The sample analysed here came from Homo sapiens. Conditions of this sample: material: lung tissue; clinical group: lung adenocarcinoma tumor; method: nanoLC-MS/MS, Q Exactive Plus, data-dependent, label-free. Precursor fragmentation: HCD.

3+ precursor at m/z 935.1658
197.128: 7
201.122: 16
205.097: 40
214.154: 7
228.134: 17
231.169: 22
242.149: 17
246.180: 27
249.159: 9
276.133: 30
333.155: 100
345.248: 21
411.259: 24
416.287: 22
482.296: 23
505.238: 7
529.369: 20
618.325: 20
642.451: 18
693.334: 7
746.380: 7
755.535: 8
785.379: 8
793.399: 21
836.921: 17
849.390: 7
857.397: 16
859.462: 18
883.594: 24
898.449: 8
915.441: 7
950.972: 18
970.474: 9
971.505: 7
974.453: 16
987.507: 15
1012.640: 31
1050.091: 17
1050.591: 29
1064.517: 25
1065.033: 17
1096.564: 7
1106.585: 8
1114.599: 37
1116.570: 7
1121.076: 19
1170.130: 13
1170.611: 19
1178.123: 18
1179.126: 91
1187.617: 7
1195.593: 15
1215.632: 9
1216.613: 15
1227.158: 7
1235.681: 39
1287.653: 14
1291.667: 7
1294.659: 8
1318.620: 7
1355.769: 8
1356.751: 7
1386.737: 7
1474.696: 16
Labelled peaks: 246.180 y2 | 345.248 y3 | 416.287 y4 | 529.369 y5 | 642.451 y6 | 755.535 y7 | 883.594 y8 | 1012.640 y9 | 1050.091 y19++ | 1114.599 y20++ | 1179.126 y21++ | 1235.681 y22++ | 205.097 b2 | 333.155 b3 | 1318.620 b11 | 1170.130 y21-H2O++ | 1170.611 y21-NH3++ | 1227.158 y22-NH3++ | 214.154 QI-CO internal | 228.134 NL internal | 242.149 QI internal | 276.133 FQ internal | 1050.591 y19++ isotope
Peptide: GFQIEETIDRETSGNLEQLLLAVVK as its M+1 isotope (high, 90%)
Backbone bonds with an ion: 14 of 24 | Protein match: Annexin A5 (ANXA5, P08758) | Position in protein: 218-242